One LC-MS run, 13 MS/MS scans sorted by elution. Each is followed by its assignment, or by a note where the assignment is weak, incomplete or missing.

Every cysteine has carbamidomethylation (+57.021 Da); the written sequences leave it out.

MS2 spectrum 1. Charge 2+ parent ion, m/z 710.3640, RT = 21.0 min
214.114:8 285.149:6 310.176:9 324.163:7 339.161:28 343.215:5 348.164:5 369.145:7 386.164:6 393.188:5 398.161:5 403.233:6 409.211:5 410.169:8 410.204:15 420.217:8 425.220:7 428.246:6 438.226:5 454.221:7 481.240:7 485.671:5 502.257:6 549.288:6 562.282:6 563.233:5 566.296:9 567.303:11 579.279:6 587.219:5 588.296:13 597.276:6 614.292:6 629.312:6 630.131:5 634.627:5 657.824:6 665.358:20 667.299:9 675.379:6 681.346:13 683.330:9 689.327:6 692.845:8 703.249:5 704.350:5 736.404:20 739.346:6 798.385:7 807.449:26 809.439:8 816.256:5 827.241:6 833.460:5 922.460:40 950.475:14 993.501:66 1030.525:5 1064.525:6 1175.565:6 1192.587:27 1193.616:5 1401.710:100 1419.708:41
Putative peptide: QVQAADAAVQQYK (confidence 99%)
Explained peaks: y2 = 310.176, b3-NH3 = 339.161, int. QAAD = 386.164, b4-NH3 = 410.204, y3 = 438.226, b5-NH3 = 481.240, y4 = 566.296, y11-NH3^2+ = 588.296, y5 = 665.358, b7-NH3 = 667.299, y6 = 736.404, y7 = 807.449, y8 = 922.460, y9 = 993.501, y10 = 1064.525, y11-NH3 = 1175.565, y11 = 1192.587

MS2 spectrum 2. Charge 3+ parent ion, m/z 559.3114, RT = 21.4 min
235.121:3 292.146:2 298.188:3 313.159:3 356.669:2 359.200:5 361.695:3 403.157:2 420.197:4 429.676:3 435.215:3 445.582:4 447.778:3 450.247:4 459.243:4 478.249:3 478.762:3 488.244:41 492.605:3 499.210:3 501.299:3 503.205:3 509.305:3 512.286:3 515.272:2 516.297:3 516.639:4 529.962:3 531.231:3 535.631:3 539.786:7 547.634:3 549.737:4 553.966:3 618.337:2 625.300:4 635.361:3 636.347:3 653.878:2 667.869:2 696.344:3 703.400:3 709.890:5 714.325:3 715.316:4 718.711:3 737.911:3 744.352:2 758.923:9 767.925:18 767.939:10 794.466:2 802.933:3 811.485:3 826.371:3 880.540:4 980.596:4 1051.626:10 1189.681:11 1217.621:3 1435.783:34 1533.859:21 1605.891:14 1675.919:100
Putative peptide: AAVTVRPLATAHPSRE (confidence 60%)
Explained peaks: y5^2+ = 313.159, int. HPSR = 478.249, y4 = 488.244, y15^3+ = 535.631, y10^2+ = 539.786, y5 = 625.300, y6 = 696.344, y14-NH3^2+ = 758.923, y15^2+ = 802.933, b10 = 980.596, b11 = 1051.626, y11-NH3 = 1217.621, y14 = 1533.859, precursor = 1675.919

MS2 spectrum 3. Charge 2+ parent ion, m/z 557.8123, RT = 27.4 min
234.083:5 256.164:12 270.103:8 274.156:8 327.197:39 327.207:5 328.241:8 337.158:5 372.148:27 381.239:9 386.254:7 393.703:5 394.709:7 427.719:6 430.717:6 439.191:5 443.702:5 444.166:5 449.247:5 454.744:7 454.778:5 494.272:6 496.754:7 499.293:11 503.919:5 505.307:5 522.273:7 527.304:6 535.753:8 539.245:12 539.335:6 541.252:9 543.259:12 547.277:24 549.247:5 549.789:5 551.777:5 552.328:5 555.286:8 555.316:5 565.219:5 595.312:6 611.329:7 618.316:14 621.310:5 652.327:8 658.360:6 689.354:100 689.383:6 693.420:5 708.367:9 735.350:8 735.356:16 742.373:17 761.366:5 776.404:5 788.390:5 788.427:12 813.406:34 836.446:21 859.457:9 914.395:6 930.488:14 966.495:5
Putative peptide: ALAAVAAGDLSR (confidence 99%)
Explained peaks: b3 = 256.164, b4 = 327.207, y8^2+ = 394.709, y5 = 547.277, y6 = 618.316, y7 = 689.354, y8 = 788.427, y9 = 859.457, y10 = 930.488

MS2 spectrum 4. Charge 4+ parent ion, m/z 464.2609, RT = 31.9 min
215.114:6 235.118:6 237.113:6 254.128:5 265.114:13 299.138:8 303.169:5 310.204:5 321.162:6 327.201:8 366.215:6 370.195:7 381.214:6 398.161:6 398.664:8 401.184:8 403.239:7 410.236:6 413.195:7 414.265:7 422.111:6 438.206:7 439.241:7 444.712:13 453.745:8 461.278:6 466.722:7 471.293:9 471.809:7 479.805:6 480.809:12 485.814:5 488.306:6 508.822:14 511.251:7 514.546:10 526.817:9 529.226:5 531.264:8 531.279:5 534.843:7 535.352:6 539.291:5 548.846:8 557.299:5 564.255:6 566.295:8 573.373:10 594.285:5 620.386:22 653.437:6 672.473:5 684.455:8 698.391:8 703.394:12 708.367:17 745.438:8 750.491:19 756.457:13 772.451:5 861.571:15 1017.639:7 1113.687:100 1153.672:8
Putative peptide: ALTYYEPGLRPVLKPH (confidence 60%)
Explained peaks: y2-H2O = 235.118, y9^2+ = 508.822, y14^3+ = 557.299, b5-H2O = 594.285, int. PGLRPV = 620.386, y12^2+ = 703.394, y10 = 1113.687

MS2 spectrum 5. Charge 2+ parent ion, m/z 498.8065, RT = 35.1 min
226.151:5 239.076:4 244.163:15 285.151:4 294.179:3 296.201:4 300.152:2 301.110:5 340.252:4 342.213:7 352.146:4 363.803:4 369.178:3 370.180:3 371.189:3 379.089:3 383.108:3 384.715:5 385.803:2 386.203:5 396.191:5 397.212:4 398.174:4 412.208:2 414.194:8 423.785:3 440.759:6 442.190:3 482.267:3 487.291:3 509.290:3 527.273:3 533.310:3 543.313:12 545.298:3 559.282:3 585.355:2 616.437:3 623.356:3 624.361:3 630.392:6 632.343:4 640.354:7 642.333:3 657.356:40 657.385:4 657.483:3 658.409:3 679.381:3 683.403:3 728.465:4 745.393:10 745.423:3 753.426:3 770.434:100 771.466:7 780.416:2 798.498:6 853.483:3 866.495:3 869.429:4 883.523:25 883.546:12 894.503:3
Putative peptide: LLLNGELPK (confidence 99%)
Explained peaks: y2 = 244.163, int. GEL = 300.152, int. NGE = 301.110, int. LNGE = 414.194, y5 = 543.313, b6 = 640.354, y6 = 657.356, y7-NH3 = 753.426, y7 = 770.434, y8-NH3 = 866.495, y8 = 883.523

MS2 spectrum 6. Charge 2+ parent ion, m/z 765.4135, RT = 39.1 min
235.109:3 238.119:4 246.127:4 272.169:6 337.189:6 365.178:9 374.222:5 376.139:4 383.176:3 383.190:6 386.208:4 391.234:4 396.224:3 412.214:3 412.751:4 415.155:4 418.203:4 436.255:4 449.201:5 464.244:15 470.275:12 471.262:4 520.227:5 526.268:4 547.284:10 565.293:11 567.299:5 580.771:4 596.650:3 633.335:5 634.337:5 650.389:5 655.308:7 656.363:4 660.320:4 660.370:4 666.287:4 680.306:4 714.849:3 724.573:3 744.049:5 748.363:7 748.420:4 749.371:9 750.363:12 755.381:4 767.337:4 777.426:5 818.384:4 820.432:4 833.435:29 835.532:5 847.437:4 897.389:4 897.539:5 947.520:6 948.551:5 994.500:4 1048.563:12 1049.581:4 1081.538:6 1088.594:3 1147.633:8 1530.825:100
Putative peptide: EPGVVTLPQ[Deamidated]GLQYK (confidence 30%); EPGVVTLPQGLQ[Deamidated]YK (confidence 25%)
Explained peaks (first sequence): b4-H2O = 365.178, b4 = 383.190, b5-H2O = 464.244, b6-H2O = 565.293, y8 = 947.520, y9 = 1048.563, y10 = 1147.633

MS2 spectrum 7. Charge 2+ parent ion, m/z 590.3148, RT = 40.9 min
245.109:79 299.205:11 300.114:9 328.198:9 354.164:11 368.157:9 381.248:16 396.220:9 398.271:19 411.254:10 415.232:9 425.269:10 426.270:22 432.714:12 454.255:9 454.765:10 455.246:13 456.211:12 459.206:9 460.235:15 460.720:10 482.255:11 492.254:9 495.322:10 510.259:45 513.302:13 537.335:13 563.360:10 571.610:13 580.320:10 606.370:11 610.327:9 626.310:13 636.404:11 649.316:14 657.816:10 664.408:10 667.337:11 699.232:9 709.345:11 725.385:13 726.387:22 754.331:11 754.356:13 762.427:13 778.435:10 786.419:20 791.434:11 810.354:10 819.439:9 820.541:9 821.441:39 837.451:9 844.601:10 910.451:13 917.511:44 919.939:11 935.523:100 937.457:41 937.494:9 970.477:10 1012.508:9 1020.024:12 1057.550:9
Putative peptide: VGIGVSPDPLPE (confidence 75%)
Explained peaks: y2 = 245.109, b5 = 426.270, y4 = 455.246, b6 = 513.302, y6-H2O = 649.316, y6 = 667.337, b8 = 725.385, y7 = 754.356, y9 = 910.451, b10-H2O = 917.511, b10 = 935.523

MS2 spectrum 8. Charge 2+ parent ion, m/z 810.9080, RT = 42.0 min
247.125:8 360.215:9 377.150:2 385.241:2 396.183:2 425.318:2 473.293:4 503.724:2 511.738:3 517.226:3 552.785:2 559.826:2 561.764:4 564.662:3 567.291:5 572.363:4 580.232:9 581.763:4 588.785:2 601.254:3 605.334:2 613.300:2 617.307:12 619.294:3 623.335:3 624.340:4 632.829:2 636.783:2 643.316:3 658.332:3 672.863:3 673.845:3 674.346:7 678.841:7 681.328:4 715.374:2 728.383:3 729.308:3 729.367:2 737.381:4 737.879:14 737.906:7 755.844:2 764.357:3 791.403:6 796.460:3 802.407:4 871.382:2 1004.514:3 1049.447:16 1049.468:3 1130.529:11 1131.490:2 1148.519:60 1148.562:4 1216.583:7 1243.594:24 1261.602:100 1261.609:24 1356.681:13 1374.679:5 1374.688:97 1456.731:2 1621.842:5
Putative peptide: EESPHPTDGVVLLVE (confidence 90%)
Explained peaks: y2 = 247.125, y3 = 360.215, y4 = 473.293, y5 = 572.363, b5 = 580.232, y13-H2O^2+ = 672.863, b13-H2O^2+ = 678.841, b14-H2O^2+ = 728.383, b14^2+ = 737.381, precursor-NH3^2+ = 802.407, b10 = 1049.447, b11-H2O = 1130.529, b11 = 1148.519, b12-H2O = 1243.594, b12 = 1261.609, b13-H2O = 1356.681, b13 = 1374.688

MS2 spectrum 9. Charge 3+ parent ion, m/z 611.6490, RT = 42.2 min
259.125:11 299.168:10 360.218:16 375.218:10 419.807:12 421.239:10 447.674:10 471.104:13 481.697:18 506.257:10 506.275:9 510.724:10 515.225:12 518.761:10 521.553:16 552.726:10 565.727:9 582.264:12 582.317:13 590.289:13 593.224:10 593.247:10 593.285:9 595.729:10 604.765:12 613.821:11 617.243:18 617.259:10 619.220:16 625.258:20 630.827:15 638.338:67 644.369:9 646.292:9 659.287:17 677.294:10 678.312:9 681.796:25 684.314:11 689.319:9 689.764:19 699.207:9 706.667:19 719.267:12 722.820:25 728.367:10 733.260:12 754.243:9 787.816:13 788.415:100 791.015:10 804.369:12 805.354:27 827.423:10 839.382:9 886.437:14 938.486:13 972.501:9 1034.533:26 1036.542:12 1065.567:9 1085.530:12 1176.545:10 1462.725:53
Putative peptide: AWIADNKPDAIFMAAAK (confidence 75%)
Explained peaks: y4 = 360.218, b9^2+ = 506.257, y6 = 638.338, b13-H2O^2+ = 728.367, y15^2+ = 788.415, y10 = 1034.533, y14 = 1462.725

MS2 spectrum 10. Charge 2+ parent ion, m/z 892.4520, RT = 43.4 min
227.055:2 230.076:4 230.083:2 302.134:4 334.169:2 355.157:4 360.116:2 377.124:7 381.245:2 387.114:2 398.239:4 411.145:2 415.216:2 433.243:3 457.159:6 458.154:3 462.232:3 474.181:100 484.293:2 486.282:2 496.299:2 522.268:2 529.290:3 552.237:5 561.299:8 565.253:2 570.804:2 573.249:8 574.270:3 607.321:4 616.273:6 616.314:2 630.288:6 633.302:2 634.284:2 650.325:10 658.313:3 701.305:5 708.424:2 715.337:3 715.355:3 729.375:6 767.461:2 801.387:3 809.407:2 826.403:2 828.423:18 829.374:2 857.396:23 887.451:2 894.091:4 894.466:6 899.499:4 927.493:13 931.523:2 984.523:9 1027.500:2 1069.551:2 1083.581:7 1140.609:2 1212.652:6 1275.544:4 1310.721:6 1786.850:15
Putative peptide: VVACDVALVGVGAVPNDE (confidence 95%); VVACDAVLVGVGAVPNDE (confidence 5%)
Explained peaks (first sequence): int. ND = 230.076, y3 = 377.124, y4-NH3 = 457.159, y4 = 474.181, y5 = 573.249, y7 = 701.305, b7 = 715.337, b8 = 828.423, y9 = 857.396, a9 = 899.499, b9 = 927.493, b10 = 984.523, y11 = 1069.551, b11 = 1083.581, b12 = 1140.609, b14 = 1310.721

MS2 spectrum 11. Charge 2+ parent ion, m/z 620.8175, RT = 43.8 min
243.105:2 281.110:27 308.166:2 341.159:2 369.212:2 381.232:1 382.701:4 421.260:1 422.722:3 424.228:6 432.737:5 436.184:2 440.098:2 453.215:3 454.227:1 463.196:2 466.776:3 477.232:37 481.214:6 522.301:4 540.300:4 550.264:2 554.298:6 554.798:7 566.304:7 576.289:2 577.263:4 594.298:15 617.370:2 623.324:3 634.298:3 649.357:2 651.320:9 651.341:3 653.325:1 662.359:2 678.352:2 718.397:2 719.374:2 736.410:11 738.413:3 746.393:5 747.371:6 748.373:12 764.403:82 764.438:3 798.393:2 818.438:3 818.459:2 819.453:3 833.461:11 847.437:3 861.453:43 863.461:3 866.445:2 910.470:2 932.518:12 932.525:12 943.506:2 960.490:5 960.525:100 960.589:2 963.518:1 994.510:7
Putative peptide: GGQTHIGLPVFD (confidence 99%)
Explained peaks: b3 = 243.105, y2 = 281.110, b8^2+ = 382.701, b9-NH3^2+ = 422.722, a5 = 453.215, b5-H2O = 463.196, y4 = 477.232, b5 = 481.214, b11^2+ = 554.298, y10-H2O^2+ = 554.798, a6 = 566.304, b6-H2O = 576.289, b6-NH3 = 577.263, b6 = 594.298, a7 = 623.324, b7-NH3 = 634.298, b7 = 651.320, a8 = 736.410, b8-H2O = 746.393, b8-NH3 = 747.371, b8 = 764.403, a9 = 833.461, b9 = 861.453, a10 = 932.525, b10-NH3 = 943.506, b10 = 960.525

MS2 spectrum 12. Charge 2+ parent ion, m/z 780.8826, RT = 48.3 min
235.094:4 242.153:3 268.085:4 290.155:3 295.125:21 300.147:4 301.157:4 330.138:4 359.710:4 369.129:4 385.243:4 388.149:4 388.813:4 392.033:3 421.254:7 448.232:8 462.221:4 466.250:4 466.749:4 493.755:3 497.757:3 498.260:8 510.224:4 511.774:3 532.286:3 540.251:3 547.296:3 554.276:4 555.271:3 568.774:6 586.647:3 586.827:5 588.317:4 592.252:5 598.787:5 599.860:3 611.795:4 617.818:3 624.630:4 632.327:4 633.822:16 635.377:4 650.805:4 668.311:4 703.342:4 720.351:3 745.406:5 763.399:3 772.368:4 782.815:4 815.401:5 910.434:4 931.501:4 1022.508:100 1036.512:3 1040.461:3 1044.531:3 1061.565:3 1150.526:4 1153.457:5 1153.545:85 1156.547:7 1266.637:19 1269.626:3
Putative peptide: LGIHGSPTCVMLFE (confidence 80%)
Explained peaks: y2 = 295.125, b4 = 421.254, b9^2+ = 462.221, b6-H2O = 547.296, b12^2+ = 633.822, b8-H2O = 745.406, b8 = 763.399, precursor-NH3^2+ = 772.368, b10 = 1022.508, b11 = 1153.545, b12 = 1266.637

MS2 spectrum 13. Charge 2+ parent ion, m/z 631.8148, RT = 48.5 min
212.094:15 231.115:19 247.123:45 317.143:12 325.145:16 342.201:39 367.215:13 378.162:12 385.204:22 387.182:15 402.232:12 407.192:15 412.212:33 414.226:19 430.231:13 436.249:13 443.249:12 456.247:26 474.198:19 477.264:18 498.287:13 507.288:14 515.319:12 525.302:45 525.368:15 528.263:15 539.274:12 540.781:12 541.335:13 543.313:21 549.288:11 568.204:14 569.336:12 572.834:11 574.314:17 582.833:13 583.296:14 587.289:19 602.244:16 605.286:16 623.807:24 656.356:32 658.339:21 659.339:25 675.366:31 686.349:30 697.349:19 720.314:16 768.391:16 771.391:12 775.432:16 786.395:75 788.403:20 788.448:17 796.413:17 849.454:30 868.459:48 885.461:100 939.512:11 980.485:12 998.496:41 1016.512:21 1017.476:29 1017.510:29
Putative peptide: ASASLLDQVMVE (confidence 99%)
Explained peaks: y2 = 247.123, b4 = 317.143, int. LLD = 342.201, y3 = 378.162, a5 = 402.232, b5-H2O = 412.212, b5 = 430.231, int. DQVM = 474.198, a6 = 515.319, b6-H2O = 525.302, b6 = 543.313, y5-H2O = 587.289, y5 = 605.286, b7 = 658.339, y6 = 720.314, b8-H2O = 768.391, b8 = 786.395, b9 = 885.461, b10-H2O = 998.496, b10 = 1016.512

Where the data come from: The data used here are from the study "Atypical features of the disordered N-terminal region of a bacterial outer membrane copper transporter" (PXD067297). The analysed material came from Caulobacter vibrioides NA1000. Proteolysis: trypsin. Data were collected on timsTOF Pro.